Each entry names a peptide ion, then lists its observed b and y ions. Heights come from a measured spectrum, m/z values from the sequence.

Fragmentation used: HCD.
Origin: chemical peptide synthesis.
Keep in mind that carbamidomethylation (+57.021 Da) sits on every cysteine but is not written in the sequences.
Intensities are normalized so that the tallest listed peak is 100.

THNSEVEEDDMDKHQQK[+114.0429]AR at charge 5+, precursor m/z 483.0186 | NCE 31
175.1190[20] "y1+"
239.1139[58] "b2+"
285.1194[20] "b5++"
353.1568[23] "b3+"
440.1888[52] "b4+"
441.2386[25] "y6++"
457.5580[14] "y10+++"
488.2939[27] "y3+"
495.9003[49] "y11+++"
505.2861[50] "y7++"
562.7996[34] "y8++"
569.2314[100] "b5+"
581.9286[23] "y13+++"
616.3525[32] "y4+"
628.3198[33] "y9++"
668.2998[25] "b6+"
685.8333[37] "y10++"
743.3468[94] "y11++"
744.4111[14] "y5+"
807.8681[55] "y12++"
872.3894[34] "y13++"
881.4700[20] "y6+"

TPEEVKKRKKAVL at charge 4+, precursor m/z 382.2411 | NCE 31
132.1019[24] "y1+"
199.1077[18] "b2+"
231.1703[3] "y2+"
328.1503[2] "b3+"
421.8004[4] "y7++"
475.6364[100] "y12+++"
485.8478[5] "y8++"
535.3820[8] "y9++"
599.9033[25] "y10++"
648.3933[6] "b11++"
664.4246[38] "y11++"

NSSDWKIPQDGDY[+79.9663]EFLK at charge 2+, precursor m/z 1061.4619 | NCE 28
147.1128[2] "y1+"
404.1412[9] "b4+"
407.2653[2] "y3+"
590.2205[10] "b5+"
718.3155[10] "b6+"
766.8553[3] "y12++"
779.3375[4] "y5+"
831.3995[63] "b7+"
859.8949[14] "y13++"
951.3859[17] "y7+"
960.9244[3] "y15++"
1066.4128[6] "y8+"
1171.5378[3] "b10+"
1291.5242[100] "y10+"
1404.6083[11] "y11+"

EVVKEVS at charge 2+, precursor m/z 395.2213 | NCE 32
106.0499[100] "y1+"
205.1183[6] "y2+"
229.1183[21] "b2+"
334.1609[8] "y3+"
456.2816[25] "b4+"
462.2558[37] "y4+"
561.3243[26] "y5+"
585.3243[8] "b5+"

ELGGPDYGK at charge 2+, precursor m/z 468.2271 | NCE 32
147.1128[6] "y1+"
204.1343[23] "y2+"
243.1339[5] "b2+"
290.1423[77] "y5++"
318.6530[15] "y6++"
347.1638[3] "y7++"
367.1976[45] "y3+"
403.7058[1] "y8++"
482.2245[18] "y4+"
579.2773[50] "y5+"
636.2988[20] "y6+"
693.3203[100] "y7+"
806.4043[3] "y8+"